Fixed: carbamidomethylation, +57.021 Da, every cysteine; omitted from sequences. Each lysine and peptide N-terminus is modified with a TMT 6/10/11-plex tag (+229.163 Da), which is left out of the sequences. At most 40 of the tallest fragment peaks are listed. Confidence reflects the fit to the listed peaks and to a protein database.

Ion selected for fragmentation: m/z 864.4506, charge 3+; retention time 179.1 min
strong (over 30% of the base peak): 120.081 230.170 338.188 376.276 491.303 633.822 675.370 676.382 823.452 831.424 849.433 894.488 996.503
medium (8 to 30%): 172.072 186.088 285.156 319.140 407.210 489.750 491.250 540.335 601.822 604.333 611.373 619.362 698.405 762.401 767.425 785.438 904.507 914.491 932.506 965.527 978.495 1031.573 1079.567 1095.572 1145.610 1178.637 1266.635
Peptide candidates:
- M[Oxidation]NLASSFVNGFVNAAFGQDK 0.99
Calculated monoisotopic mass: 2590.3256 Da
Explained intensity: 85%
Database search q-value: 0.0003
Source protein: 26S proteasome non-ATPase regulatory subunit 2 (PSMD2, Q13200)
Protein positions: 370-389
Taxon: Homo sapiens
Precursor neutral mass: 2590.330 Da
Order not fixed by the main ion series: M1-N2, N9-G10
Peaks accounted for: 120.081 F immonium | 172.072 internal NG | 186.088 internal NA | 230.170 tag ion | 285.156 internal VNA | 319.140 internal NGF | 376.276 y1 | 491.250 b2 | 491.303 y2 | 540.335 b3-CH4SO | 604.333 b3 | 611.373 b4-CH4SO | 619.362 y3 | 675.370 b4 | 676.382 y4 | 698.405 b5-CH4SO | 762.401 b5 | 785.438 b6-CH4SO | 823.452 y5 | 831.424 b6-H2O | 849.433 b6 | 894.488 y6 | 932.506 b7-CH4SO | 965.527 y7 | 978.495 b7-H2O | 996.503 b7 | 1031.573 b8-CH4SO | 1079.567 y8 | 1095.572 b8 | 1145.610 b9-CH4SO | 1178.637 y9 | 1266.635 b10

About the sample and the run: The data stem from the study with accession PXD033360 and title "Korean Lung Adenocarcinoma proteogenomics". The sample was prepared from Homo sapiens. Sample details: material: lung tissue; clinical group: never-smoker lung adenocarcinoma without EGFR or ALK alteration; extract: tryptic peptides, high-pH reversed-phase fraction, global proteome; fraction: 8. Digestion was done with trypsin. Fragmentation: HCD; instrument: Q Exactive.